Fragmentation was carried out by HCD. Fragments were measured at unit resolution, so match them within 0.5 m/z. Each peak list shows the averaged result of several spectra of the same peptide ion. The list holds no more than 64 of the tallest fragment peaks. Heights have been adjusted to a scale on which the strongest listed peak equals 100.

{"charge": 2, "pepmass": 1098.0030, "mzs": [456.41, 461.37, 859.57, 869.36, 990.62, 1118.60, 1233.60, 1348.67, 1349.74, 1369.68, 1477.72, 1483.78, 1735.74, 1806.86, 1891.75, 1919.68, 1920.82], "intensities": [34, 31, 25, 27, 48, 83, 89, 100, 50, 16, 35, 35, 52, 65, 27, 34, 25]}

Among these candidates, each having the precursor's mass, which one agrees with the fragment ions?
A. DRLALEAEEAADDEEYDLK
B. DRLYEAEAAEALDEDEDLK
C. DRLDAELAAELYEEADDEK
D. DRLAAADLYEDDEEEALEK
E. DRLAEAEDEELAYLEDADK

DRLAAADLYEDDEEEALEK, choice D. Count of matched b and y ions: 1 for A, 0 for B, 1 for C, 9 for D and 1 for E.

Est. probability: 0.99
Peak labels: 1369.68 = y11, 456.41 = b4, 1118.60 = b10, 1233.60 = b11 +D, 1348.67 = b12 +D, 1477.72 = b13 +E, 1735.74 = b15 +EE, 1806.86 = b16 +A, 859.57 = b15-H2O^2+, 1349.74 = b12 isotope